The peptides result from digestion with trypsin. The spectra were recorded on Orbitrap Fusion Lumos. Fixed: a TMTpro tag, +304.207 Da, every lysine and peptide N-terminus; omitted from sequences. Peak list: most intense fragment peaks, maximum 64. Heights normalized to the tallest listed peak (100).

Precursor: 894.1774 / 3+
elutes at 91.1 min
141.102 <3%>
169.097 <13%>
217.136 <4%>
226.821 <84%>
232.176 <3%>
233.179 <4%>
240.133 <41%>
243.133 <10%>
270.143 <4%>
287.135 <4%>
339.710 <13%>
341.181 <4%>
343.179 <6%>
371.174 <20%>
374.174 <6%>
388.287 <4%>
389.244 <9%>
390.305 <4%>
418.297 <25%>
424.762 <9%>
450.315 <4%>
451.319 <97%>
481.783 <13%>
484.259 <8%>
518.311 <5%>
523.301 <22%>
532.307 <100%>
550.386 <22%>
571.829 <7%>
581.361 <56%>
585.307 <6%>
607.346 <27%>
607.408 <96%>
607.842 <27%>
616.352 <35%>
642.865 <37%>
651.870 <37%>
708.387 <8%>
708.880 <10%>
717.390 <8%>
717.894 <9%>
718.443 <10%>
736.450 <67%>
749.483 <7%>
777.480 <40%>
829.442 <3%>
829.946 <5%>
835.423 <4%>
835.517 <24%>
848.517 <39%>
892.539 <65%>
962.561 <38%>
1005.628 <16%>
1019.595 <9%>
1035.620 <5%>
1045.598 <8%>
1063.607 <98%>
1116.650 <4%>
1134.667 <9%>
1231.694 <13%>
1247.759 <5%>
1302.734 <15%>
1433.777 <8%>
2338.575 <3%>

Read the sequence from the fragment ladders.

The neutral mass calculated from the precursor m/z 894.1774 and charge 3+ is 2679.510 Da.

y series, read from the C-terminus, beginning at water plus a proton (19.018):
y1 451.319: +432.301 = K(+304.21)
y2 550.386: +99.067 = V
y3 607.408: +57.022 = G
y4 736.450: +129.042 = E
y5 835.517: +99.067 = V
y6 892.539: +57.022 = G
y7 1005.628: +113.089 = L/I
y8 1134.667: +129.039 = E
y9 1247.759: +113.092 = L/I
Mass difference, last y ion to MH+: 1432.76 = residues left unassigned

Reading from the N-terminal end, the b series starts at a proton (1.007):
b1 418.297: +417.290 = L/I with the terminal +304.21
b2 581.361: +163.064 = Y
b4 777.480: +196.119 = perhaps P + V (order unknown)
b5 848.517: +71.037 = A
b6 962.561: +114.044 = N
b7 1063.607: +101.046 = T
b9 1231.694: +168.087 = perhaps A + P (order unknown)
b10 1302.734: +71.040 = A
b11 1433.777: +131.043 = M

Reading, N- to C-terminus: LY<196.119>ANT<168.087>AMLELGVEGVK (unresolved stretches are given as masses). Mass does not tell L from I, so L stands for either.

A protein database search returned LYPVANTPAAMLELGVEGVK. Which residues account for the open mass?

PV weighs 196.121, for the gap of 196.119.
PA weighs 168.090, for the gap of 168.087.
Whole peptide: calculated 2679.517 Da, measured 2679.510.

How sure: secure, 99%
Identified fragments: 451.319 (y(1)) | 550.386 (y(2)) | 607.408 (y(3)) | 736.450 (y(4)) | 835.517 (y(5)) | 892.539 (y(6)) | 1005.628 (y(7)) | 1134.667 (y(8)) | 1247.759 (y(9)) | 418.297 (b(1)) | 581.361 (b(2)) | 777.480 (b(4)) | 848.517 (b(5)) | 962.561 (b(6)) | 1063.607 (b(7)) | 1231.694 (b(9)) | 1302.734 (b(10)) | 1433.777 (b(11)) | 718.443 (y(4)-H2O) | 1116.650 (y(8)-H2O) | 1045.598 (b(7)-H2O) | 390.305 (a(1)) | 749.483 (a(4)) | 141.102 (PA-CO internal) | 169.097 (PA internal) | 240.133 (PAA internal) | 243.133 (LE internal) | 270.143 (TPA internal) | 287.135 (ANT internal) | 341.181 (TPAA internal) | 371.174 (PAAM internal) | 374.174 (MLE internal) | 484.259 (PAAML internal)